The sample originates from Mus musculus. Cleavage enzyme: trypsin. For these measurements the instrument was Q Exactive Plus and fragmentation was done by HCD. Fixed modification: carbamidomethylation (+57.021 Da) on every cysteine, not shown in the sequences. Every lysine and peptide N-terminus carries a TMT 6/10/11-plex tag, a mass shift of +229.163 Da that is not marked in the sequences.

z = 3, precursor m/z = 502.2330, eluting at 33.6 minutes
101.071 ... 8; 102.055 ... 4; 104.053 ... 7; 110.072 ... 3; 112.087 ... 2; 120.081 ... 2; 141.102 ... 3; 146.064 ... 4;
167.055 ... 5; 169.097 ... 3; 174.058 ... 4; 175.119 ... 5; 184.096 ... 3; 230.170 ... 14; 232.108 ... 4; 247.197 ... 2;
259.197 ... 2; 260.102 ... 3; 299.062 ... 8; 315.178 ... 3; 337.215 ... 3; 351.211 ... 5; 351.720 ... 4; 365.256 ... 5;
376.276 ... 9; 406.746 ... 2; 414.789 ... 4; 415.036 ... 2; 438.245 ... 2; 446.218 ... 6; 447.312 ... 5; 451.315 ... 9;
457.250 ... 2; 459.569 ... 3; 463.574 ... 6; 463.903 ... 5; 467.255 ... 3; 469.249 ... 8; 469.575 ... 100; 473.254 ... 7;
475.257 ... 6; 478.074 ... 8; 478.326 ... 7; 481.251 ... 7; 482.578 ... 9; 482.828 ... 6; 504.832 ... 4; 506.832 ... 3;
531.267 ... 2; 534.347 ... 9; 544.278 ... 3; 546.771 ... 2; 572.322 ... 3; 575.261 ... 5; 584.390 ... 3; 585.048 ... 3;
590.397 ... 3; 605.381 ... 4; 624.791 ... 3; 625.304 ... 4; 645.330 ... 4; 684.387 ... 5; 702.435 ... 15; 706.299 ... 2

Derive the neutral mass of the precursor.
1503.677 Da, which is the difference m/z − 1.00728 multiplied by 3.

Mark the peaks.
469.575  precursor-98^3+
230.170  cleaved tag
104.053  Imm-M
481.251  b6^2+
446.218  y4-98
175.119  y1
684.387  b4-17
351.211  b4^2+
575.261  y5-98
102.055  Imm-E
315.178  y3-98
112.087  Imm-R-17
706.299  y6-98
546.771  b7^2+

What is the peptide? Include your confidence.
RVSEMEMAS[+79.9663]R
Match confidence: 99%

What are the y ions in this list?
y1.

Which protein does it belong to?
Fibulin-2 (Fbln2, P37889), residues 566 to 575.

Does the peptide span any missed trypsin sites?
Yes: after R1 (1 in all).